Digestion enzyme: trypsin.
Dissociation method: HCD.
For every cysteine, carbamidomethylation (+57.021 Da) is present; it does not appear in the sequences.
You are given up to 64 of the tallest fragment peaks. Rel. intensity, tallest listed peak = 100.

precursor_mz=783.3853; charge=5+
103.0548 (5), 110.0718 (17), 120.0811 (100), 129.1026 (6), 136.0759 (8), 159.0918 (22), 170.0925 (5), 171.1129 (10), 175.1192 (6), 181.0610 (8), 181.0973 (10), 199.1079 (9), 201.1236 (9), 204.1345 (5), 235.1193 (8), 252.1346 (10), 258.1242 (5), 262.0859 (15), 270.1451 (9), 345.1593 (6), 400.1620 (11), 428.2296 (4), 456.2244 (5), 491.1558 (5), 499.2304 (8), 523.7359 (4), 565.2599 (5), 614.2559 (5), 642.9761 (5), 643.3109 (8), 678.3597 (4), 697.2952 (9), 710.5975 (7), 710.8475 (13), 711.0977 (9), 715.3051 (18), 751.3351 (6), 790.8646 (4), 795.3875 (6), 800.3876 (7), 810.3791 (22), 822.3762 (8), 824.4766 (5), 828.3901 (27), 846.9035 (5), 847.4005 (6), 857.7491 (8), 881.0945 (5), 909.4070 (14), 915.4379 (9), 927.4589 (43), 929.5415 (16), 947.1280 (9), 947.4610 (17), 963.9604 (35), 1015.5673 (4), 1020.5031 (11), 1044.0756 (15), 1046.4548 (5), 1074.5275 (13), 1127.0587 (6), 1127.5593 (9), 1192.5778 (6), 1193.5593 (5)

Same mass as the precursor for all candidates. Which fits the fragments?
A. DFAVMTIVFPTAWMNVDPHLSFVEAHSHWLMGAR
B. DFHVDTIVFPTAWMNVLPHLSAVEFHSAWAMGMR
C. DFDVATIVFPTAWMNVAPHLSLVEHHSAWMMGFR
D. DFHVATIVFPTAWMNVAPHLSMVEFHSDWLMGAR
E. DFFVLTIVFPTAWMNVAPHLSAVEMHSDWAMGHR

Answer: B, DFHVDTIVFPTAWMNVLPHLSAVEFHSAWAMGMR. Matched b and y ion counts: 1 for A, 23 for B, 1 for C, 4 for D and 2 for E.

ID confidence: 99%
Fragment matches: y1+ = 175.1192, y5+ = 565.2599, y6+ = 751.3351, y7+ = 822.3762, y8+ = 909.4070, y9++ = 523.7359, y15++ = 846.9035, y16++ = 915.4379, y17++ = 963.9604, y17+++ = 642.9761, y18++ = 1020.5031, y20++ = 1127.0587, y21++ = 1192.5778, y21+++ = 795.3875, y23+++ = 881.0945, y25+++ = 947.1280, b3+ = 400.1620, b4+ = 499.2304, b5+ = 614.2559, b6+ = 715.3051, b7+ = 828.3901, b8+ = 927.4589, b9+ = 1074.5275, b6-H2O+ = 697.2952, b7-H2O+ = 810.3791, int(AV) = 171.1129, int(PT-H2O) = 181.0973, int(PT) = 199.1079, int(LS) = 201.1236, int(PH) = 235.1193, int(PTA-H2O) = 252.1346, int(AW) = 258.1242, int(PTA) = 270.1451, int(MNV) = 345.1593, int(PTAW) = 456.2244, immonium H = 110.0718, immonium F = 120.0811, immonium W = 159.0918, y17+++ M+1 = 643.3109, y15++ M+1 = 847.4005, y25+++ M+1 = 947.4610, y20++ M+1 = 1127.5593